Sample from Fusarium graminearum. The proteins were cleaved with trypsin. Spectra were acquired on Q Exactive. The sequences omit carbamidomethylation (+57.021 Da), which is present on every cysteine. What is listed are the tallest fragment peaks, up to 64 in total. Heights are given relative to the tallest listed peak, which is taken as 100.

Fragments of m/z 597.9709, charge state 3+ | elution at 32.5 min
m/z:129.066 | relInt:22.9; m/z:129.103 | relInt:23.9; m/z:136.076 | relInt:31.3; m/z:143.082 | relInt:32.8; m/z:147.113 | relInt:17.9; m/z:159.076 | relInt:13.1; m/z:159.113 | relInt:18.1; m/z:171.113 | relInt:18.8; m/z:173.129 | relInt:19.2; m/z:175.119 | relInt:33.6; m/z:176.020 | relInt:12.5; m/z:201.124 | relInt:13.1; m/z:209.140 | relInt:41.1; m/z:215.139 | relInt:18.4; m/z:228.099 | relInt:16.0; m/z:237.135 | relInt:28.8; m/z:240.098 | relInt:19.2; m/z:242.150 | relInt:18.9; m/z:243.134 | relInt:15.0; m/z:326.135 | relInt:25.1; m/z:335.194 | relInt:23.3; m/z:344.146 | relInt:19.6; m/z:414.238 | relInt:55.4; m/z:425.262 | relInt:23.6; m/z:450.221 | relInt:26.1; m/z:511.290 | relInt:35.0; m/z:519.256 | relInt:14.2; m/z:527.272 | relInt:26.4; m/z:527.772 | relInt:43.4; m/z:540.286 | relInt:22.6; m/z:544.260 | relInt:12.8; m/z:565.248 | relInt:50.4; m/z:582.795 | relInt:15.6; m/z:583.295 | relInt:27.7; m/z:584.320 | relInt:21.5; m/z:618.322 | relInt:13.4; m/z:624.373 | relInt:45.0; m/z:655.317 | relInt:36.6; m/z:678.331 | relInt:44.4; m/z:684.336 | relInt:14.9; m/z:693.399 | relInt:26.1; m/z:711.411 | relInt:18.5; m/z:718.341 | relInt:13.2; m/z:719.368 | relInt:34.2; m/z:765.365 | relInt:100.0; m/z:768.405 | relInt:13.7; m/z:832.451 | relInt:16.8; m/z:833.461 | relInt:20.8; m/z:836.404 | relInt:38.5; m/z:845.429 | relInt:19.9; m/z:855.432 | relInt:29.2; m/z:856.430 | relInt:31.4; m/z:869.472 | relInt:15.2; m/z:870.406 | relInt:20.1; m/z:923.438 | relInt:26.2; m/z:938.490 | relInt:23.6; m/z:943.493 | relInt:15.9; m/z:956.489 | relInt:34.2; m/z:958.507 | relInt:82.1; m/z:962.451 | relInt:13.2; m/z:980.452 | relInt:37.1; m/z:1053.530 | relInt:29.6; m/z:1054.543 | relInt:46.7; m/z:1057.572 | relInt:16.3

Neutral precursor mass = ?
1790.891 Da. Working: subtract the proton mass 1.00728 from the m/z, then multiply by 3.

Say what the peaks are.
m/z 147.113: y1
m/z 335.194: y3
m/z 450.221: y4
m/z 565.248: y5
m/z 678.331: y6
m/z 765.365: y7
m/z 836.404: y8
m/z 923.438: y9
m/z 980.452: y10
m/z 414.238: b4
m/z 511.290: b5
m/z 624.373: b6
m/z 711.411: b7
m/z 869.472: b9
m/z 129.103: y1-18
m/z 962.451: y10-18
m/z 693.399: b7-18
m/z 938.490: b10-18
m/z 344.146: int(LDD)

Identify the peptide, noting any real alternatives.
1. KGDLPISTGSASLDDSTK (prob. 99%)

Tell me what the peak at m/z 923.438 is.
At m/z 923.438: y9, corresponding to the last 9 residues (SASLDDSTK), charge 1+.

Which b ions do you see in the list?
b4, b5, b6, b7 and b9.

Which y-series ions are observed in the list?
y1, y3, y4, y5, y6, y7, y8, y9 and y10.